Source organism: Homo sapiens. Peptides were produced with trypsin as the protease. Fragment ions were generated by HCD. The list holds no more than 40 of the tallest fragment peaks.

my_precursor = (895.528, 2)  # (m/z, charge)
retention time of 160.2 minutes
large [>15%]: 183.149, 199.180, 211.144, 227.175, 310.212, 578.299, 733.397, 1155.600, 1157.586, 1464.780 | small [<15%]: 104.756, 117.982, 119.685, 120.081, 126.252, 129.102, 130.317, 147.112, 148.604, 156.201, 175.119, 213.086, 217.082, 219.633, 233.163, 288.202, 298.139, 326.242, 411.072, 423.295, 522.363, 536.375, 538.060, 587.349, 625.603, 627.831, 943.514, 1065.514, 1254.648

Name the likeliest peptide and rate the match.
{"LLVPLVPDLQDVAQ[Deamidated]LR": "near certain"}

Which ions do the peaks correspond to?
- y(1), 175.12
- internal-PL-CO, 183.15
- a(2), 199.18
- internal-PL, 211.14
- internal-PD, 213.09
- b(2), 227.18
- y(2), 288.20
- internal-LVP, 310.21
- b(3), 326.24
- b(4), 423.30
- b(5), 536.38
- y(10)++, 578.30
- y(5), 587.35
- y(11)++, 627.83
- y(8), 943.51
- y(10), 1155.60
- y(11), 1254.65
- y(13), 1464.78

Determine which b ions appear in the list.
b2, b3, b4 and b5.

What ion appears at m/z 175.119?
It is y(1) at m/z 175.119: the last residue (R), charge 1+.

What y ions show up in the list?
y1, y2, y5, y8, y10, y11 and y13.